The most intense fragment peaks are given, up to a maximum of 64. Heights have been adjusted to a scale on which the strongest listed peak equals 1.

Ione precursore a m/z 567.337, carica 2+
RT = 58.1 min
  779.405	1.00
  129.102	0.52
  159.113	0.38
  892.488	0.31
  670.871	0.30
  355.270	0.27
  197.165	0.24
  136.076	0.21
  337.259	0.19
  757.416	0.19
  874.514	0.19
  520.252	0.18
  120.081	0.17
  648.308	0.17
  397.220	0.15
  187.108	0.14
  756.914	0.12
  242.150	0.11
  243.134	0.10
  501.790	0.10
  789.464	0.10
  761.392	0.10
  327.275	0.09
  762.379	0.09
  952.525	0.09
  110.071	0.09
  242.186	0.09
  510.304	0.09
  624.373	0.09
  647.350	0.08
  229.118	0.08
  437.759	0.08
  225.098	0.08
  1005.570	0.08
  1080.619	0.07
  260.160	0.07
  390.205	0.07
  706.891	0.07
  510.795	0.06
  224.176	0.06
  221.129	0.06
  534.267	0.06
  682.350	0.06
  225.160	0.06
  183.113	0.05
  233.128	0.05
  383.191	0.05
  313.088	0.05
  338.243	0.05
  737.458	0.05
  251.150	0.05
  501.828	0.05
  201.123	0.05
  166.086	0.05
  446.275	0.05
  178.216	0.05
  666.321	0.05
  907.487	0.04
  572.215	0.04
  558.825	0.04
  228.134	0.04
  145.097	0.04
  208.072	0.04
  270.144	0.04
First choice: KLLPGDIHQI
Probability correct: 99%
PTMs: none
Chemical formula: C52H88N14O14
Explained intensity: 54%
Bonds covered: 8 of 9
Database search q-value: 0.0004
Species: Homo sapiens
Peak annotations:
110.071 imm H
201.123 int DI-CO
224.176 b2-H2O
225.160 b2-NH3
229.118 int DI
242.150 y2-H2O
242.186 b2
243.134 y2-NH3
251.150 int IH
260.160 y2
327.275 a3
337.259 b3-H2O
338.243 b3-NH3
355.270 b3
383.191 int LPGD
390.205 y7²⁺
397.220 y3
437.759 b8²⁺
501.790 b9²⁺
510.304 y4
520.252 int PGDIH
558.825 parent-NH3²⁺
624.373 b6
648.308 int PGDIHQ
682.350 y6
737.458 b7
761.392 y7-H2O
762.379 y7-NH3
779.405 y7
874.514 b8
892.488 y8
1005.570 y9

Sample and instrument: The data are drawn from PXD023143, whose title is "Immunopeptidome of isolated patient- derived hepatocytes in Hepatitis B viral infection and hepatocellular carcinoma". The sample was prepared from Homo sapiens. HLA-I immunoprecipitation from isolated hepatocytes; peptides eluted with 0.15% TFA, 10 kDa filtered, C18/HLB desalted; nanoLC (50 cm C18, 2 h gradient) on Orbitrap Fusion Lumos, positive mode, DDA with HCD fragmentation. Recorded for this sample: extract: HLA-I bound peptides (immunoprecipitation). No protease was used to prepare these peptides. Fragmentation: HCD; instrument: Orbitrap Fusion Lumos.